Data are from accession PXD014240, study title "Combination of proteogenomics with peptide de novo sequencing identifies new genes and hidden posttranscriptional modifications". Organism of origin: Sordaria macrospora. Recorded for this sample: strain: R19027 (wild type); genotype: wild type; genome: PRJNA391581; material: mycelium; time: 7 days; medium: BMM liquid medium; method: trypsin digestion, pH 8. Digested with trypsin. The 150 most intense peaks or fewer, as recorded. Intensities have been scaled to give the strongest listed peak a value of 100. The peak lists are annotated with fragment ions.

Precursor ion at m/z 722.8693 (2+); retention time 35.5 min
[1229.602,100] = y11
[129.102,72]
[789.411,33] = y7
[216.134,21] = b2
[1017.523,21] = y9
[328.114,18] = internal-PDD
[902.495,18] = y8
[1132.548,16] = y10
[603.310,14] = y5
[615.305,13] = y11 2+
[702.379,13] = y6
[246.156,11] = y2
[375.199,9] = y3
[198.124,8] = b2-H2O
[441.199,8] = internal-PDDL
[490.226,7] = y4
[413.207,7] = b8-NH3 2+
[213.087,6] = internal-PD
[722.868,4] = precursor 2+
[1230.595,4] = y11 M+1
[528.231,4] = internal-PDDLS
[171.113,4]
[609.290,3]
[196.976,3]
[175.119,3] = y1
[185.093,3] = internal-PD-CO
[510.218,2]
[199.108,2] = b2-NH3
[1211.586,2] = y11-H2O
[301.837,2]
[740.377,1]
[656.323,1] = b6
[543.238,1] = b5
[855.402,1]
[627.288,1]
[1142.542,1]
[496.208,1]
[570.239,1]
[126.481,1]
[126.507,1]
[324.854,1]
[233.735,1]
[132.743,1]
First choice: SKPDDLSVLDEAR
Posterior probability: 99%
Modifications: none
Molecular formula: C60H101N17O24
Calculated mass: 1443.7205 Da
Share of listed intensity explained: 78%
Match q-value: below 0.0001
Residues whose order the peaks leave open: S1-K2